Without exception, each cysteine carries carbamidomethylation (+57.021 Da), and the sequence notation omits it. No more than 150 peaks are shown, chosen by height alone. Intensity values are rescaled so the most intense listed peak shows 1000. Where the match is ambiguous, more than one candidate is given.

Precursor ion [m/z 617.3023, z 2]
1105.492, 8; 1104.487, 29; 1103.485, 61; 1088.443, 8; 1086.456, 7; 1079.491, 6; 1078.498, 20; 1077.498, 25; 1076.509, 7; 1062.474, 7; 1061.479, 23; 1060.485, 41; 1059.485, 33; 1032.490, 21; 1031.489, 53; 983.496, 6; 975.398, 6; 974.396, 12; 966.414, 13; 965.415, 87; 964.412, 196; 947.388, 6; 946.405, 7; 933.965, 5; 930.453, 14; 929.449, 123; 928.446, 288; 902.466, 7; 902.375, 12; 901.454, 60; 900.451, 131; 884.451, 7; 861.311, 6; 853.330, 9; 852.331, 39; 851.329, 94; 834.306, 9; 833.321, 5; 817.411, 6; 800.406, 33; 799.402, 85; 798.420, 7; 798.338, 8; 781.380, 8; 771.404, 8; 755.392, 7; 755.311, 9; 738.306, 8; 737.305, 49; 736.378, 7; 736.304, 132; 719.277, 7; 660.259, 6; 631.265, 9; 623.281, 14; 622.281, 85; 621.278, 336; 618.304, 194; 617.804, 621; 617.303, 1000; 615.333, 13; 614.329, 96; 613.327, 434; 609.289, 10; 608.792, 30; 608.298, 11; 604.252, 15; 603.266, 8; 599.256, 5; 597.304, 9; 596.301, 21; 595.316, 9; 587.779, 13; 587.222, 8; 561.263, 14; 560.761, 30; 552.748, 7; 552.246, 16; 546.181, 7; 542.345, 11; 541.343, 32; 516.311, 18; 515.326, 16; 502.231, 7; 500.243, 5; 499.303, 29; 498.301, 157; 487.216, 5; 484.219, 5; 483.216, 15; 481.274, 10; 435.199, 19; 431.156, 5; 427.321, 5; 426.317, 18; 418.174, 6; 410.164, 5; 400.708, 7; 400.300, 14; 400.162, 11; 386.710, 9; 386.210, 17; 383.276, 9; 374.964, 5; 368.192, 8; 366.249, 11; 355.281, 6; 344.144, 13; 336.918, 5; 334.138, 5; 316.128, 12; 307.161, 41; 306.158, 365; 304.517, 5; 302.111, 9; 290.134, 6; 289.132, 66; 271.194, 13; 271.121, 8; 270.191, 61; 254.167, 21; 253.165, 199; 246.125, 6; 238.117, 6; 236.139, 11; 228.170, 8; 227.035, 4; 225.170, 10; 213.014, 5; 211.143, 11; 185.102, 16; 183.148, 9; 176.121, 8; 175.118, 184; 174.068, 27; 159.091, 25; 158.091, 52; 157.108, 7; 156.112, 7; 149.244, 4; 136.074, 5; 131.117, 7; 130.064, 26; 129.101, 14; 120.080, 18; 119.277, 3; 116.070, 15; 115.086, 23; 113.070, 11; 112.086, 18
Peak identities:
- 175.118: y_1
- 306.158: y_2
- 435.199: y_3
- 621.278: y_4
- 736.304: y_5
- 851.329: y_6
- 964.412: y_7
- 560.761: y_8++
- 270.191: b_2
- 383.276: b_3
- 498.301: b_4
- 613.327: b_5
- 799.402: b_6
- 928.446: b_7
- 1059.485: b_8
- 157.108: y_1-H2O
- 158.091: y_1-NH3
- 289.132: y_2-NH3
- 418.174: y_3-NH3
- 603.266: y_4-H2O
- 604.252: y_4-NH3
- 719.277: y_5-NH3
- 833.321: y_6-H2O
- 834.306: y_6-NH3
- 946.405: y_7-H2O
- 947.388: y_7-NH3
- 1103.485: y_8-NH3
- 552.246: y_8-NH3++
- 253.165: b_2-NH3
- 366.249: b_3-NH3
- 481.274: b_4-NH3
- 595.316: b_5-H2O
- 596.301: b_5-NH3
- 355.281: a_3
- 900.451: a_7
- 1031.489: a_8
- 608.298: parent-H2O++
- 608.792: parent-NH3++
- 617.303: parent++
- 302.111: int(DW)
- 316.128: int(WE)
- 344.144: int(IDD)
- 431.156: int(DWE)
- 500.243: int(RIDD)
- 546.181: int(DDWE)
- 112.086: Imm-R-NH3
- 159.091: Imm-W
- 176.121: y_1 13C
- 254.167: b_2-NH3 13C
- 271.194: b_2 13C
- 290.134: y_2-NH3 13C
- 307.161: y_2 13C
- 499.303: b_4 13C
- 552.748: y_8-NH3++ 13C
- 561.263: y_8++ 13C
- 597.304: b_5-NH3 13C
- 609.289: parent-NH3++ 13C
- 614.329: b_5 13C
- 615.333: b_5 13C2
- 617.804: parent++ 13C
- 618.304: parent++ 13C2
- 622.281: y_4 13C
- 623.281: y_4 13C2
- 737.305: y_5 13C
- 738.306: y_5 13C2
- 800.406: b_6 13C
- 852.331: y_6 13C
- 853.330: y_6 13C2
- 901.454: a_7 13C
- 929.449: b_7 13C
- 930.453: b_7 13C2
- 965.415: y_7 13C
- 966.414: y_7 13C2
- 1032.490: a_8 13C
- 1060.485: b_8 13C
- 1104.487: y_8-NH3 13C
- 1105.492: y_8-NH3 13C2
Top hit: IRIDDWEMR, probability 0.99
Modified residues: none
Elemental formula: C53H84N16O16S
Calculated mass: 1232.5972 Da
Precursor mass error: -5.8 ppm
Bonds covered: 8 of 8
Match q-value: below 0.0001
Protein: Enoyl-[acyl-carrier-protein] reductase [NADH] (fabV, A5FE91)
Residues: 329-337
Protein's organism: Flavobacterium johnsoniae
Precursor neutral mass: 1232.590 Da

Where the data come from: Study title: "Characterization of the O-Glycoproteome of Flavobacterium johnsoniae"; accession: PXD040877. Sample origin: Flavobacterium johnsoniae UW101. Experimental condition: strain: UW101; material: soluble fraction; extract: SDS-PAGE gel bands, trypsin digest. Digestion: trypsin. Which instrument? Orbitrap Fusion Lumos.